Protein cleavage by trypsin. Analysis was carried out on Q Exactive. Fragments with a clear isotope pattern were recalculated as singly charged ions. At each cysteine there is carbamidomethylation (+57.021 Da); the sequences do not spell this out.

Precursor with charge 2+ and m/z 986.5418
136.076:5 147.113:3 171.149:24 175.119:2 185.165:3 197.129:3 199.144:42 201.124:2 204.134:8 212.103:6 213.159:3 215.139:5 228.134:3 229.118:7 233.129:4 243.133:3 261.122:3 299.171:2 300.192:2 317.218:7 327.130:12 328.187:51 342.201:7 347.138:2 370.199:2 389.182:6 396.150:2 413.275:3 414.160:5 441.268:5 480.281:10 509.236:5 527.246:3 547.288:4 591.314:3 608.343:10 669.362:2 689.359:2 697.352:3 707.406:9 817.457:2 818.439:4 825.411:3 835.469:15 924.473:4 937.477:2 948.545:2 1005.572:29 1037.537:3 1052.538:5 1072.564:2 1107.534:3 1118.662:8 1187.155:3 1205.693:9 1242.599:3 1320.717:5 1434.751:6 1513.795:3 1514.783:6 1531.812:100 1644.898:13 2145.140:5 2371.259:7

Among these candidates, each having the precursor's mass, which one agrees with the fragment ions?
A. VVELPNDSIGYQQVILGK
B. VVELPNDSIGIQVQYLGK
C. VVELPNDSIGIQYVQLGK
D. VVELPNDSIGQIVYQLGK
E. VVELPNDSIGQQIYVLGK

The answer is B, VVELPNDSIGIQVQYLGK.

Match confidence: 0.99
Peak annotations: 147.113 is y1, 204.134 is y2, 317.218 is y3, 480.281 is y4, 608.343 is y5, 707.406 is y6, 835.469 is y7, 948.545 is y8, 1005.572 is y9, 1118.662 is y10, 1205.693 is y11, 1320.717 is y12, 1434.751 is y13, 1531.812 is y14, 1644.898 is y15, 199.144 is b2, 328.187 is b3, 441.268 is b4, 591.314 is y5-NH3, 818.439 is y7-NH3, 1513.795 is y14-H2O, 1514.783 is y14-NH3, 171.149 is a2, 300.192 is a3, 413.275 is a4, 201.124 is internal SI, 212.103 is internal PN, 215.139 is internal EL-CO, 228.134 is internal QV, 229.118 is internal VE, 243.133 is internal EL, 299.171 is internal GIQ, 327.130 is internal PND, 342.201 is internal VEL, 414.160 is internal PNDS, 527.246 is internal PNDSI, 136.076 is Y immonium